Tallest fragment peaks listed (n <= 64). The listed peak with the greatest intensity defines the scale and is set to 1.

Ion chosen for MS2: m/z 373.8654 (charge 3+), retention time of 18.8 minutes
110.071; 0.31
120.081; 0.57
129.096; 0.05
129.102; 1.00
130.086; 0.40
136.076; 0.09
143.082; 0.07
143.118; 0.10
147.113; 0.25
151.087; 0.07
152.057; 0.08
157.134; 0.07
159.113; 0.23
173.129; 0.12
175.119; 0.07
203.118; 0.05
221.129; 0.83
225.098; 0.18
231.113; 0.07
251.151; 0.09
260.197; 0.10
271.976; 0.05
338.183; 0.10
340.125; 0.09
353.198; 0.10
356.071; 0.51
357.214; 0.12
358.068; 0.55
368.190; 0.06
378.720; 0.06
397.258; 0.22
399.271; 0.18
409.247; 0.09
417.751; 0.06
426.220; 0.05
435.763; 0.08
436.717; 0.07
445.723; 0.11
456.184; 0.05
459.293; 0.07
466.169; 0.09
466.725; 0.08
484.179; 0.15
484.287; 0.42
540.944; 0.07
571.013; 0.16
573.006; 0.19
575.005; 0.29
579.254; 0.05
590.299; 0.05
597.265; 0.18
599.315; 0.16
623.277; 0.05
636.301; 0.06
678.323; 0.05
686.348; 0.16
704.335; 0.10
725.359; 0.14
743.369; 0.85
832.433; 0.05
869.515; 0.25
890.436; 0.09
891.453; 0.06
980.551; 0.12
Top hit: KTFGSDSHLK
Posterior probability: 0.99
Runners-up: none
Monoisotopic mass: 1118.5720 Da | Precursor mass error: +2.1 ppm | Explained intensity: 46% | Neutral mass: 1118.574 Da | Order taken from the database: K1-T2
Peak annotations:
147.113	y1 +K
260.197	y2 +L
397.258	y3 +H
484.287	y4 +S
599.315	y5 +D
686.348	y6 +S
743.369	y7 +G
890.436	y8 +F
445.723	y8(2+)
636.301	b6
129.102	y1-H2O
130.086	y1-NH3
725.359	y7-H2O
436.717	y8-H2O(2+)
368.190	prec-NH3(3+)
338.183	internal-SHL
340.125	internal-DSH
110.071	Imm-H
120.081	Imm-F

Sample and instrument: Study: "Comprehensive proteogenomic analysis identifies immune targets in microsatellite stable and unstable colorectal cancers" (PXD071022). Species of origin: Homo sapiens. Recorded for this sample: material: primary tumor tissue (colon); clinical group: colorectal adenocarcinoma; extract: HLA class I peptides (W6/32 immunoprecipitation). Keep in mind that nobody digested this sample with a protease before measuring it. Instrument for these spectra: Orbitrap Ascend.